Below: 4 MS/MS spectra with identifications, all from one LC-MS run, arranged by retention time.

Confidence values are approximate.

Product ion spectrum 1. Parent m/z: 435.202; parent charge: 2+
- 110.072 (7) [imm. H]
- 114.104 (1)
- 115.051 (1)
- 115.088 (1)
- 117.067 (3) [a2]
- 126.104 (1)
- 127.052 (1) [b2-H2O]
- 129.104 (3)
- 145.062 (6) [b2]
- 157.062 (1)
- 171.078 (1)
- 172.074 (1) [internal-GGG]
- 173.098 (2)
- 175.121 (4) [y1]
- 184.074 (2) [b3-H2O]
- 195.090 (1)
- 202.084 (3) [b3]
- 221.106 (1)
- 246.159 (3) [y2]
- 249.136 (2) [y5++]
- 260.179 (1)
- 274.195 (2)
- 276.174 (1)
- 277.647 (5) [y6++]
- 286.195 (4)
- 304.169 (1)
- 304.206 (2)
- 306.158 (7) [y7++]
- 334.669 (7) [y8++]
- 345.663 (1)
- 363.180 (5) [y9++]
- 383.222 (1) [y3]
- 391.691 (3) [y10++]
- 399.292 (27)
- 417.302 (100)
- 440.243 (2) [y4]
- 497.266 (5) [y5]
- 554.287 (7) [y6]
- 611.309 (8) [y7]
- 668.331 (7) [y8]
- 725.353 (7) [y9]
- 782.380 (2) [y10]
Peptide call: SGGGGGGGHAR (high, 99%)
Taxon: Drosophila melanogaster

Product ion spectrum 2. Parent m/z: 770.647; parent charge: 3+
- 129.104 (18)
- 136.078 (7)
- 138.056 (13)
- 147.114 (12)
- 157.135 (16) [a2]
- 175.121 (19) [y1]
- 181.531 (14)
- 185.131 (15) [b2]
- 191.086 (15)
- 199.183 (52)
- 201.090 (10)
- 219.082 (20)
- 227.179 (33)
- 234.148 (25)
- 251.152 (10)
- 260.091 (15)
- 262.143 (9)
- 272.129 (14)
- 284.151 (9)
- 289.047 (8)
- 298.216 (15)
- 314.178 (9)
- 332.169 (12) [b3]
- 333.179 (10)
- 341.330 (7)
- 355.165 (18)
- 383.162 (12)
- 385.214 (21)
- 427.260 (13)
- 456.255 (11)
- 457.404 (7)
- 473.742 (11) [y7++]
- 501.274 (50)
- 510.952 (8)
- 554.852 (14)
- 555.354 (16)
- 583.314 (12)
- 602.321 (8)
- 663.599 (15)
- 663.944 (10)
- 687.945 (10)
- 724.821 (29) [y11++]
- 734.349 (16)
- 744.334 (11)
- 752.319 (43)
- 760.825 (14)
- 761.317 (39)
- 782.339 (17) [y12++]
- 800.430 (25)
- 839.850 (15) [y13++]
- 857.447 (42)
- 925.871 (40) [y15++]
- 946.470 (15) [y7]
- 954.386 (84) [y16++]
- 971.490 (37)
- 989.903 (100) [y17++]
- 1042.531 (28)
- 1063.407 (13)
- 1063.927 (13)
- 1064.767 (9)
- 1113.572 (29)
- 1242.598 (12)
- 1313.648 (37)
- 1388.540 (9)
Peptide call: LAM(ox)AGGDDDEEEDEEELRDR (fairly high, 90%)
Taxon: Drosophila melanogaster

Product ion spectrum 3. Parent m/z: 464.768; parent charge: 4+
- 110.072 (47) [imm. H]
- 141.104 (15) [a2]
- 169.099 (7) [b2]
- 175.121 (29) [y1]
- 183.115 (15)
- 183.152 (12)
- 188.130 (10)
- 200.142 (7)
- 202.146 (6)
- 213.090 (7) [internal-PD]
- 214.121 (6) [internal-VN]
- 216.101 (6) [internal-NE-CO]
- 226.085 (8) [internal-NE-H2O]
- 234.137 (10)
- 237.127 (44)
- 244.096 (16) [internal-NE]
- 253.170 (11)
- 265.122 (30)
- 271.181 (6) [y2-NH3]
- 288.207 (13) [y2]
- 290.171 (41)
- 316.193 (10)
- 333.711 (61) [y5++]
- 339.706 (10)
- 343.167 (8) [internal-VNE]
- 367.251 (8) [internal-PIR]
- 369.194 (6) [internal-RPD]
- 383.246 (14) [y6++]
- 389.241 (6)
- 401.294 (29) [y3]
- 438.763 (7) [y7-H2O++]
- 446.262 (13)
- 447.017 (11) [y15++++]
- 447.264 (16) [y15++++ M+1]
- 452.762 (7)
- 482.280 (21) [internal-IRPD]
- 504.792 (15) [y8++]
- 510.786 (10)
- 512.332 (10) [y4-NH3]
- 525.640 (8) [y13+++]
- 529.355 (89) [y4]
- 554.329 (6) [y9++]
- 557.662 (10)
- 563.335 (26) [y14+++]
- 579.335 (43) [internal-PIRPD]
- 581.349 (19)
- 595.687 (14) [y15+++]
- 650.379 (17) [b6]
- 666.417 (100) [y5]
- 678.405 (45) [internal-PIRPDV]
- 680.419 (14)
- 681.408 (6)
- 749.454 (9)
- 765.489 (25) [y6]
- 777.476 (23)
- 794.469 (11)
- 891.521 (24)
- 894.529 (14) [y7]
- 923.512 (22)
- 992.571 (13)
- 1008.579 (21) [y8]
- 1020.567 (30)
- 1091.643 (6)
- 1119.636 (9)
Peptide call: APIRPDVVNEVHQLLR (high, 99%)

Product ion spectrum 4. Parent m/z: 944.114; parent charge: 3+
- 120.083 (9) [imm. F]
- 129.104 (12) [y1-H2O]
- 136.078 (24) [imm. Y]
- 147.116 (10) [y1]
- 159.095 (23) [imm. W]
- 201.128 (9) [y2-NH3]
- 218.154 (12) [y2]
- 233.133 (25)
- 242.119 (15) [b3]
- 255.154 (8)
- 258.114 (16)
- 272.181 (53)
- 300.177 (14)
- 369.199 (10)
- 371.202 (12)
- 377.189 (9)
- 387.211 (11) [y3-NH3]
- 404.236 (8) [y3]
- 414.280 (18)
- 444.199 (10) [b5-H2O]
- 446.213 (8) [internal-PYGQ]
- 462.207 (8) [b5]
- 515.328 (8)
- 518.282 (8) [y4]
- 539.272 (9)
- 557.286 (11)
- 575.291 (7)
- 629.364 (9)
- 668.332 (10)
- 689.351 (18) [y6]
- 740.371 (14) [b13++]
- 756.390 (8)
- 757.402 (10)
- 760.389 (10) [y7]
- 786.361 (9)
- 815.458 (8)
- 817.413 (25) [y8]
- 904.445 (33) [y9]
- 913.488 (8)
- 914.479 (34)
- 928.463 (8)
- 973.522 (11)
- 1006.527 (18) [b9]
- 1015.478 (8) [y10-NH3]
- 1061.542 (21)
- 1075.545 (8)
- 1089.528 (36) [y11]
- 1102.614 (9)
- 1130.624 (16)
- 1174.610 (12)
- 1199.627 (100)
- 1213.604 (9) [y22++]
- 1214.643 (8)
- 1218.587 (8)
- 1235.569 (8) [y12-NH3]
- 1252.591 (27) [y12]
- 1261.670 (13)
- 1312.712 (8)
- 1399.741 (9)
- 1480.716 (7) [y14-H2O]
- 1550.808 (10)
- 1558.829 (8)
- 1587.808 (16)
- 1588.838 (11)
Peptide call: SGPYGQLFRPDNFVYGQSGAGNNWAK (fairly high, 85%)
Taxon: Drosophila melanogaster

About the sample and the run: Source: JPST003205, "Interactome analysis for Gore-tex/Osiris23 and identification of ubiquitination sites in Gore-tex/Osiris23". The sample comes from Drosophila melanogaster. The study asks how the ER protein Gore-tex/Osiris23 (Gox) drives nanopore formation in Drosophila olfactory hair cuticle through ER-phagy and endocytosis. Affinity purification mass spectrometry of tagged Gox expressed in S2 cells was used to find interacting proteins, and a PTM analysis mapped Gox ubiquitination sites. Sample conditions: strain: Schneider 2 (S2) cells; material: cultured cells; medium: Sf-900II serum-free medium. Proteins were digested with trypsin.